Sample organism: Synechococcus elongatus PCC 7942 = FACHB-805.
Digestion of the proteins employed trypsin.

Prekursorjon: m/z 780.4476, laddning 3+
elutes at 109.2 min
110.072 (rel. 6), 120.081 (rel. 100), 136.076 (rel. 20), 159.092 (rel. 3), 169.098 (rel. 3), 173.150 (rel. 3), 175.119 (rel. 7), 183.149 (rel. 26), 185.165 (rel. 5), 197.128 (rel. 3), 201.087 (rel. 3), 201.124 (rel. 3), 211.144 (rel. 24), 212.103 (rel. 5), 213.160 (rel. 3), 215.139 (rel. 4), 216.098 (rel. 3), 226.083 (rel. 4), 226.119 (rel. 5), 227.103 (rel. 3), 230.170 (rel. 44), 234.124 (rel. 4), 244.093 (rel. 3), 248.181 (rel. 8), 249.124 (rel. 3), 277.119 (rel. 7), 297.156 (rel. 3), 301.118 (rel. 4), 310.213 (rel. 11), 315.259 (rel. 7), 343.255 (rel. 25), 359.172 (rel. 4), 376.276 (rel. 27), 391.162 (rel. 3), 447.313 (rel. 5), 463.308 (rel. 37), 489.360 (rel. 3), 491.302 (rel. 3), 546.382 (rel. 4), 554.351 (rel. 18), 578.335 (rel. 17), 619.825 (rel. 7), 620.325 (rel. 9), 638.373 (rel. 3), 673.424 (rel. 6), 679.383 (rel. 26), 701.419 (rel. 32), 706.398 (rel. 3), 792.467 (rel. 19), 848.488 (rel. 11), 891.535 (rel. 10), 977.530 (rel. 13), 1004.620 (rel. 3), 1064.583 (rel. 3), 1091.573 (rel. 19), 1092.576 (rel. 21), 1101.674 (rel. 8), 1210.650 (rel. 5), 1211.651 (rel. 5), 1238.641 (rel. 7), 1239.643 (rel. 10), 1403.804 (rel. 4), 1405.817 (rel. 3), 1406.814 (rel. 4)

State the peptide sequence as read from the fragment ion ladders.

Precursor m/z = 780.4476, charge = 3+, neutral mass = 2338.321 Da.

Starting from water plus a proton (19.018), the y series reads from the C-terminus:
y1 376.276: +357.258 = K(+229.16)
y2 463.308: +87.032 = S
y3 578.335: +115.027 = D
y4 679.383: +101.048 = T
y5 792.467: +113.084 = L/I
y6 891.535: +99.068 = V
y7 1004.620: +113.085 = L/I
y8 1101.674: +97.054 = P
What remains between the final y ion and the whole peptide (MH+)? 1237.65 = a gap that this step does not resolve

b ladder, starting at 1.007 for a proton, read from the N-terminus:
b1 343.255: +342.248 = L/I with the terminal +229.16
b3 554.351: +211.096 = a gap, perhaps N + P
b4 701.419: +147.068 = F
b5 848.488: +147.069 = F
b6 977.530: +129.042 = E
b7 1091.573: +114.043 = N
b8 1238.641: +147.068 = F

Partial sequence: [+229.1629]-L[211.096]FFENFPLVLTDSK[+229.1629]. L is written for L/I.

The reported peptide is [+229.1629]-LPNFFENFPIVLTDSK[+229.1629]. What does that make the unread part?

PN weighs 211.096, for the gap of 211.096.
The peptide's calculated mass is 2338.298 Da.

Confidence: fairly confident
Peaks accounted for:
immonium F: 120.081
tag ion: 230.170
y2: 463.308
b4: 701.419
y1: 376.276
y4: 679.383
internal PI-28: 183.149
b1: 343.255
internal PI: 211.144
b7+i: 1092.576
y5: 792.467
b7: 1091.573
b3: 554.351
y3: 578.335
b6: 977.530
internal PIV: 310.213
b5: 848.488
y6: 891.535
b8+i: 1239.643
y8: 1101.674
a1: 315.259
internal FE: 277.119
b8: 1238.641
a4: 673.424
a8+i: 1211.651
internal PN: 212.103
internal IV-28: 185.165
a8: 1210.650
internal LT: 215.139
internal EN-18: 226.083
internal PNF: 359.172
internal EN: 244.093
internal IV: 213.160
internal FEN: 391.162
internal FE-28: 249.124
internal LT-18: 197.128
internal EN-28: 216.098
y7: 1004.620